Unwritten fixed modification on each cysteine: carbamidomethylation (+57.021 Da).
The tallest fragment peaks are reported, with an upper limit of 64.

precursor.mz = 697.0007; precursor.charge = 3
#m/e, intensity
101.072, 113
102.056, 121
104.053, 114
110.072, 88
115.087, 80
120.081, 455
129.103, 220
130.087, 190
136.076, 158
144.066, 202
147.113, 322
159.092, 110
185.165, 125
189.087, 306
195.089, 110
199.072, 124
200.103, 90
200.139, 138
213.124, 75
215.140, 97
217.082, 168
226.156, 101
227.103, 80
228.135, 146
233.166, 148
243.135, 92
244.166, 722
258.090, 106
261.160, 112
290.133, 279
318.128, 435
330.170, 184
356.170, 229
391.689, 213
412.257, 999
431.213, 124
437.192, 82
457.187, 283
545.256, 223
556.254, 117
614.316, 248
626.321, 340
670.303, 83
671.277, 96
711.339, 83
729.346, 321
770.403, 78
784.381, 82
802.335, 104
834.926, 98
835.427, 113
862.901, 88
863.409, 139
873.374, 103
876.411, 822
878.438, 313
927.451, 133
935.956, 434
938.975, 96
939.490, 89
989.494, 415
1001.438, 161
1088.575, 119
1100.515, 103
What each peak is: 147.113: y1; 244.166: y2; 412.257: y4; 614.316: y6; 729.346: y7; 876.411: y8; 989.494: y9; 1088.575: y10; 318.128: b2; 431.213: b3; 545.256: b4; 802.335: b6; 873.374: b7; 1001.438: b8; 129.103: y1-H2O; 130.087: y1-NH3; 226.156: y2-H2O; 711.339: y7-H2O; 356.170: y7-H2O 2+; 290.133: a2; 200.103: AQ internal; 200.139: IN-CO internal; 228.135: IN internal; 233.166: IF-CO internal; 258.090: PC internal; 261.160: IF internal; 457.187: PCAQ internal; 556.254: PCAQV internal; 101.072: immonium Q; 104.053: immonium M; 120.081: immonium F; 159.092: immonium W
Peptide call: MWINPCAQVIFDSDPAPK, 99%
Molecular formula: C94H141N23O27S2
Mass error: -0.3 ppm
Matched intensity: 64%
Bond coverage: 13 of 17
From protein: RNA polymerase II-associated factor 1 homolog (PAF1, Q8N7H5)
Protein positions: 213-230
Observed mass: 2087.980 Da

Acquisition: Source species: Homo sapiens. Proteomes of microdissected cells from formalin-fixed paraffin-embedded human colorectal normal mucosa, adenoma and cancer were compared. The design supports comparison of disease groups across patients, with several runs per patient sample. Sample details: material: colorectal tissue, microdissected cells (FFPE); clinical group: adenoma. Proteolysis: trypsin. Note that fragmentation was by HCD.